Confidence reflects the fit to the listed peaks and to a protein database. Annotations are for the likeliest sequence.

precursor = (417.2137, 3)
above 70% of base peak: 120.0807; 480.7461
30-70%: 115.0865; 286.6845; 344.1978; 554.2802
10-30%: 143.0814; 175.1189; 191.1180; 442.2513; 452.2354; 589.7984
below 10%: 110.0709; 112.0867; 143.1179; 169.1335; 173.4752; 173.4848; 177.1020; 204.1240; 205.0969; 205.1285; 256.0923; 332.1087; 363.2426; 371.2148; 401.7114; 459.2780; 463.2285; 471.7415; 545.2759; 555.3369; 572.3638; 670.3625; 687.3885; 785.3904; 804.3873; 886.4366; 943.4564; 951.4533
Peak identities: 175.1189 y1; 459.2780 y4; 572.3638 y5; 286.6845 y5++; 687.3885 y6; 344.1978 y6++; 401.7114 y7++; 452.2354 y8++; 480.7461 y9++; 554.2802 y10++; 589.7984 y11++; 143.0814 b2; 371.2148 y3-NH3; 442.2513 y4-NH3; 555.3369 y5-NH3; 670.3625 y6-NH3; 785.3904 y7-NH3; 886.4366 y8-NH3; 943.4564 y9-NH3; 471.7415 y9-H2O++; 545.2759 y10-H2O++; 115.0865 a2; 177.1020 int. FG-CO; 205.0969 int. FG; 332.1087 int. TDD; 112.0867 imm. R-NH3; 120.0807 imm. F
Peptide call: AAFGTDDLAGRR
Estimated confidence: high
Modifications: none; Theoretical neutral mass: 1248.6211 Da; Matched intensity: 89%; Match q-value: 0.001; Organism: Alicyclobacillus acidoterrestris; Stretches of unproven order: A9-R11

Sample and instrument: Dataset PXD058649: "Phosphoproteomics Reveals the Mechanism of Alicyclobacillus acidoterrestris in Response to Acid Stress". organism=Alicyclobacillus acidoterrestris. Sample details: material: cells; medium: AAM medium. The proteins were cleaved with trypsin. Fragmentation: HCD; instrument: Q Exactive HF.